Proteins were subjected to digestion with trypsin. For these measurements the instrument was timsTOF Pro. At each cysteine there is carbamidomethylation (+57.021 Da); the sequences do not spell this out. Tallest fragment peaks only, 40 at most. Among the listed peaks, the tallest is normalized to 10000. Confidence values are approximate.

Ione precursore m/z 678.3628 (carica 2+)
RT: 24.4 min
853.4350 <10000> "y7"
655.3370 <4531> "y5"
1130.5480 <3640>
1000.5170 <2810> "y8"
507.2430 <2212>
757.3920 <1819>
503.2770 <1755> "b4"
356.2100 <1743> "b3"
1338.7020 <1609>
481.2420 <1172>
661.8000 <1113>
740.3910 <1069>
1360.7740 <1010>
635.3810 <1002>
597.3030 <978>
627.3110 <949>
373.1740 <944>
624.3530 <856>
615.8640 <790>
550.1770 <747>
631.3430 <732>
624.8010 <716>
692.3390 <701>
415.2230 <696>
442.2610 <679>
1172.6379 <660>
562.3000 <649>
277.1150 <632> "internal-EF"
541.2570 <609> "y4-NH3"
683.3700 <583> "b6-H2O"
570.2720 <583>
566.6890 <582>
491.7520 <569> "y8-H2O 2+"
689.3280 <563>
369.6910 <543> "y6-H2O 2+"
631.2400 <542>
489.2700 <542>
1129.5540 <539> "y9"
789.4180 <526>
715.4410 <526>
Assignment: LLEFPTPFTYK [0.90]
Modifications: none | Formula: C68H98N12O17 | Precursor error: -4.6 ppm | Backbone bonds with an ion: 4 of 10 | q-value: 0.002